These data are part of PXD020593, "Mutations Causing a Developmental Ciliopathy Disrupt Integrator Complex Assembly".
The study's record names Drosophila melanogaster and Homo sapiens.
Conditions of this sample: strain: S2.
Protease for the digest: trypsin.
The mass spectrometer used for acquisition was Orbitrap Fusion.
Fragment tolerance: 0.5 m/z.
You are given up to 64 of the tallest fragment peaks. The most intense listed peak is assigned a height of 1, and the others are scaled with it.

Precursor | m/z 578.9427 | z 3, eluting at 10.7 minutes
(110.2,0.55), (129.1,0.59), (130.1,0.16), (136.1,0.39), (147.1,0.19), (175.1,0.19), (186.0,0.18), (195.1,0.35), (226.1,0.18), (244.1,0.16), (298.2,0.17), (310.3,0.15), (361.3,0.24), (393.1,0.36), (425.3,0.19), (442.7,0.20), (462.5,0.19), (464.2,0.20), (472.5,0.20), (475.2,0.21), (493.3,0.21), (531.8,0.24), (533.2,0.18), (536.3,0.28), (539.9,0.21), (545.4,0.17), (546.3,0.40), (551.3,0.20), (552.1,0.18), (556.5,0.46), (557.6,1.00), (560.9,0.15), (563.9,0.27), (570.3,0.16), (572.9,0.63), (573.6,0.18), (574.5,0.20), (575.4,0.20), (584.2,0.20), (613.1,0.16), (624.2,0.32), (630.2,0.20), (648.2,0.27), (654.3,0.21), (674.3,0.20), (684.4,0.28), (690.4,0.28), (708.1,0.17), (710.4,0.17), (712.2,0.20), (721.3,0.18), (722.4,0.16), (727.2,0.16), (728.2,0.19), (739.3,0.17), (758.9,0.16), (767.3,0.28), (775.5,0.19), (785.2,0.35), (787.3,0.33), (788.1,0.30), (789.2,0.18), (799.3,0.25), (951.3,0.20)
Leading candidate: ANELNNKYNQANADR (99%)
Mods: none
Calculated monoisotopic mass: 1733.8081 Da
Precursor mass error: -1.1 ppm
Explained intensity: 22%
Bond coverage: 8 of 14
Protein: Lamin Dm0 (Lam, P08928)
Position in protein: 164-178
Order not fixed by the main ion series: A1-N2, E3-L4, N5-K7, Y8-N9, A13-D14
Annotation: imm Y (136.1) | y1+ (175.1) | b2+ (186.0) | b3-NH3+ (298.2) | y3+ (361.3) | b7++ (393.1) | y4+ (475.2) | y5+ (546.3) | parent-H2O+++ (572.9) | y11++ (654.3) | y6+ (674.3) | y13++ (775.5) | y8+ (951.3)